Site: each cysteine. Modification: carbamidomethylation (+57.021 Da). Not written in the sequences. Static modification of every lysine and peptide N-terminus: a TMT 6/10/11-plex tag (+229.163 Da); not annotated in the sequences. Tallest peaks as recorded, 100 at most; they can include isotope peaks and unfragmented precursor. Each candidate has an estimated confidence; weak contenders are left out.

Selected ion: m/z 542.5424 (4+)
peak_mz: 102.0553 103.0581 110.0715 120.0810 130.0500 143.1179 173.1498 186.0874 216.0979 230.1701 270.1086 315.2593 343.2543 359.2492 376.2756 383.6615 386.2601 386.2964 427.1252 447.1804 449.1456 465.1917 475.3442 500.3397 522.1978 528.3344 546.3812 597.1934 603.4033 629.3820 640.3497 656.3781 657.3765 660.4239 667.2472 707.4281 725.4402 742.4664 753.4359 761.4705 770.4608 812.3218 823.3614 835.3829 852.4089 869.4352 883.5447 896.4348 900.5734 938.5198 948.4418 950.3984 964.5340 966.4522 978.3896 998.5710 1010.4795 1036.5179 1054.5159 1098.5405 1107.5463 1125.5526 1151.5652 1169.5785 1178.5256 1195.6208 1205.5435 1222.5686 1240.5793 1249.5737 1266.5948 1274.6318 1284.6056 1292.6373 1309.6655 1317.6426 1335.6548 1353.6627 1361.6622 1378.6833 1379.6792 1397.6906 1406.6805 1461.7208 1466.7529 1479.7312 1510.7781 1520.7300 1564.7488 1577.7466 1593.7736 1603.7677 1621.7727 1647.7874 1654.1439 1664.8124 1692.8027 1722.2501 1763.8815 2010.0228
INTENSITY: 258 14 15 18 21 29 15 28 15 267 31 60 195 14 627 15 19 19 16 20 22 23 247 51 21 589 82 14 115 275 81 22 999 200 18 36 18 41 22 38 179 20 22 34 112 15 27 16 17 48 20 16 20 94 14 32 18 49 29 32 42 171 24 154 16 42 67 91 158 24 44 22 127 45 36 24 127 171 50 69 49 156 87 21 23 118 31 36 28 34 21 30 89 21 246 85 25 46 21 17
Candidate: LANEILDAANNTGGAVK + a calcium ion in place of two protons (+37.947 Da) (site open)
P(correct): 0.90
Neutral mass: 2166.140 Da
Fragment matches:
* 376.2756 = y1
* 475.3442 = y2
* 546.3812 = y3
* 603.4033 = y4
* 660.4239 = y5
* 761.4705 = y6
* 1284.6056 = y11
* 1397.6906 = y12
* 1510.7781 = y13
* 343.2543 = b1
* 528.3344 = b3
* 657.3765 = b4
* 770.4608 = b5
* 883.5447 = b6
* 1036.5179 = b7
* 1107.5463 = b8
* 1292.6373 = b10
* 1406.6805 = b11
* 1564.7488 = b13
* 1621.7727 = b14
* 1692.8027 = b15
* 359.2492 = y1-NH3
* 1266.5948 = y11-H2O
* 640.3497 = b4-NH3
* 753.4359 = b5-NH3
* 1274.6318 = b10-H2O
* 1603.7677 = b14-H2O
* 315.2593 = a1
* 386.2964 = a2
* 500.3397 = a3
* 629.3820 = a4
* 742.4664 = a5
* 1378.6833 = a11
* 1593.7736 = a14
* 1664.8124 = a15
* 186.0874 = internal AN
* 216.0979 = internal NT
* 102.0553 = immonium E
* 230.1701 = whole tag
* 103.0581 = immonium E M+1
* 1379.6792 = a11 M+1

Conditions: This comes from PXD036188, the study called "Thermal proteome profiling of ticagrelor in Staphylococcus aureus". Species sampled: Staphylococcus aureus. Cells or lysate treated with ticagrelor doses, heated across a temperature range; soluble protein collected, processed by modified SP3, trypsin-digested, TMT-labelled, analysed by shotgun LC-MS/MS on a Q Exactive Orbitrap. Recorded for this sample: tmt mix: ticagrelor doses and temperatures (2D thermal proteome profiling). The sample was digested using trypsin. Source instrument: Q Exactive.